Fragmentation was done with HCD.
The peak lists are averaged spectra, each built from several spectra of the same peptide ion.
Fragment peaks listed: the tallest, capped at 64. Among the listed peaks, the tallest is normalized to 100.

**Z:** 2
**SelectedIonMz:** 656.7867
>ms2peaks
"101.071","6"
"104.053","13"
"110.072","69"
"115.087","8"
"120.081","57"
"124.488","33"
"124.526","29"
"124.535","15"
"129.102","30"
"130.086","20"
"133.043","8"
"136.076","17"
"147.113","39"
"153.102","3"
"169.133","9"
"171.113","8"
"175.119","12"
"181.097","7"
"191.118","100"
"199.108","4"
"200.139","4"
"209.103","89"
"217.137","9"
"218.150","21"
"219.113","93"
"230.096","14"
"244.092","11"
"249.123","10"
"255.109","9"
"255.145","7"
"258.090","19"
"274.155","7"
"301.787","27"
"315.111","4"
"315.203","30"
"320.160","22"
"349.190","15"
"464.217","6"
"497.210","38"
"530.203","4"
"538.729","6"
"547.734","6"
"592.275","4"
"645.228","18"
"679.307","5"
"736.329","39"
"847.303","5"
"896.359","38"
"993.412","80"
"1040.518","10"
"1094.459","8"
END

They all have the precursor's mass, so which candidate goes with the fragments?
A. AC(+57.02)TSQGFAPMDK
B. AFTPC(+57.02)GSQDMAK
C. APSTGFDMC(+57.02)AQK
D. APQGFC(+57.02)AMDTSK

Choose B, AFTPC(+57.02)GSQDMAK. The b and y ions that match come to 1 for A, 14 for B, 1 for C and 1 for D.

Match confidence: 0.99
Fragment assignments: {"y1": 147.113, "y2": 218.150, "y3": 349.190, "y4": 464.217, "y5": 592.275, "y6": 679.307, "y7": 736.329, "y8": 896.359, "y9": 993.412, "y9^2": 497.210, "y10": 1094.459, "y10^2": 547.734, "b2": 219.113, "b3": 320.160, "y1-H2O": 129.102, "y1-NH3": 130.086, "y2-H2O": 200.139, "y10-H2O^2": 538.729, "a2": 191.118, "int TP-CO": 171.113, "int TP-H2O": 181.097, "int TP": 199.108, "int PC(+57.02)-CO": 230.096, "int QD": 244.092, "int FT": 249.123, "int PC(+57.02)": 258.090, "int PC(+57.02)G": 315.111, "int PC(+57.02)GSQ": 530.203, "int PC(+57.02)GSQD": 645.228, "imm(Q)": 101.071, "imm(M)": 104.053, "imm(F)": 120.081, "imm(C(cam))": 133.043}